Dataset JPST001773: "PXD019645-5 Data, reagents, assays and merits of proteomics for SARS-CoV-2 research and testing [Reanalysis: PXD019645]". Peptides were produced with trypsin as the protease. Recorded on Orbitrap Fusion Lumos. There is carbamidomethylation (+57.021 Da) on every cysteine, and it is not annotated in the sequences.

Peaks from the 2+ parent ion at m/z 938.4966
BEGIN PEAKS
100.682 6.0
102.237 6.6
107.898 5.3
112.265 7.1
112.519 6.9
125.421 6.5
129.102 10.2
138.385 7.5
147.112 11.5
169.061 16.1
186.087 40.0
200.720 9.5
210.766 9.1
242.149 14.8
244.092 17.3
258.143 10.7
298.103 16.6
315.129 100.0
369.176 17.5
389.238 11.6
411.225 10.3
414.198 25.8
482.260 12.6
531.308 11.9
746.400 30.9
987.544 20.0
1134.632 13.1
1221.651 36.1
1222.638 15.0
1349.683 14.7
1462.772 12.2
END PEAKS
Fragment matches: y1 +K 147.11 | y3 +LE 389.24 | y5 +AA 531.31 | y7 +SQ 746.40 | y9 +LQ 987.54 | y10 +F 1134.63 | y11 +S 1221.65 | y12 +Q 1349.68 | y13 +L 1462.77 | b2 +AN 186.09 | b3 +E 315.13 | b4 +V 414.20 | y1-H2O 129.10 | y2-H2O 258.14 | b2-NH3 169.06 | b3-NH3 298.10 | internal LQ 242.15 | internal NE 244.09
Assignment: ANEVLQSFLQSQAALEK - near certain, 99%
PTMs: none; Chemical formula: C82H134N22O28; Precursor error: +2.6 ppm; Bonds covered: 11 of 16; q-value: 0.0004; Observed mass: 1874.979 Da; Residues the ladder does not order: A1-N2, L9-Q10, S11-Q12, L15-E16